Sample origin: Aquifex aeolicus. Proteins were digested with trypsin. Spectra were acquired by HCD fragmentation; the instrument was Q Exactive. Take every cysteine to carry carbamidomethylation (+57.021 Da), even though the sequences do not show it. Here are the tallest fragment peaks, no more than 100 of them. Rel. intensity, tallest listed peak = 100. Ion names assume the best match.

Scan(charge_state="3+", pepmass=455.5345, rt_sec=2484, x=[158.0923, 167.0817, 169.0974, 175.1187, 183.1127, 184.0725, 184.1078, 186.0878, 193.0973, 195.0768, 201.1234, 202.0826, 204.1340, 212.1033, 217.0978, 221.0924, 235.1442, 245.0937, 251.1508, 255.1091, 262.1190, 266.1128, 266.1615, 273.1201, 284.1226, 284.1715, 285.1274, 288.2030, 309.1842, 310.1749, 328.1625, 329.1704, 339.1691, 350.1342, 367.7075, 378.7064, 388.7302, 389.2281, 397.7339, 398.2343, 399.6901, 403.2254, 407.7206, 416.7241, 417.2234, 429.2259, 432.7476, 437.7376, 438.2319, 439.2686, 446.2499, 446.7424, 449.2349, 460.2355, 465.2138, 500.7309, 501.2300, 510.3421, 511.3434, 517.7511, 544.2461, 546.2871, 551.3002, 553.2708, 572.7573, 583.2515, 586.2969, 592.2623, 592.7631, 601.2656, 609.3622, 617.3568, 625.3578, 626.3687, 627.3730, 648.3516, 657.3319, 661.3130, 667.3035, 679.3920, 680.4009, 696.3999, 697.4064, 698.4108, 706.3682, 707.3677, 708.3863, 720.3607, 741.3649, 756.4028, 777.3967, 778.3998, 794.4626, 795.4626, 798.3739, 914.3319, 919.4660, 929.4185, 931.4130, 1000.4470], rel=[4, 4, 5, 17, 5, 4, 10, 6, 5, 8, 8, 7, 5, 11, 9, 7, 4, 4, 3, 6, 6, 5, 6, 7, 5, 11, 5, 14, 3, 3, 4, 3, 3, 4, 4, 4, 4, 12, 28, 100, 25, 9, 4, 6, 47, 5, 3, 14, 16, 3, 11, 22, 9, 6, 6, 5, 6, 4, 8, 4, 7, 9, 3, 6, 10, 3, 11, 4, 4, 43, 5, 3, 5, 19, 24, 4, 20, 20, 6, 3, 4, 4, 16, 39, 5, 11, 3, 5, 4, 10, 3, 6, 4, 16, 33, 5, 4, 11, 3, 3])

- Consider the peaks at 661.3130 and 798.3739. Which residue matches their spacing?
  The interval measures 137.0609 and matches histidine (H), residue mass 137.0589.

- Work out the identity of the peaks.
  y11 2+ = 601.2656, y6 = 798.3739, y6 2+ = 399.6901, y5 = 661.3130, y1 = 175.1187, y2 = 288.2030, y7 = 929.4185, y10 2+ = 572.7573, y4 = 546.2871, int GGSA = 273.1201, y9 2+ = 544.2461, int GGS = 202.0826, b2 = 221.0924, y7 2+ = 465.2138, y8 2+ isotope = 501.2300, y8 2+ = 500.7309, a2 = 193.0973, y11-H2O 2+ isotope = 592.7631, y11-H2O 2+ = 592.2623, y1-NH3 = 158.0923, int GGS-H2O = 184.0725, y8 = 1000.4470

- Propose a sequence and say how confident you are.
  YGGSAMHDEELR
Match probability: 0.99
Looks chimeric with: FNADYVAHGSTGK (3+, m/z 456.22): y2 = 204.1340, b2 = 262.1190, y5 = 449.2349, y6 = 586.2969, y7 = 657.3319, y8 = 756.4028, y9 = 919.4660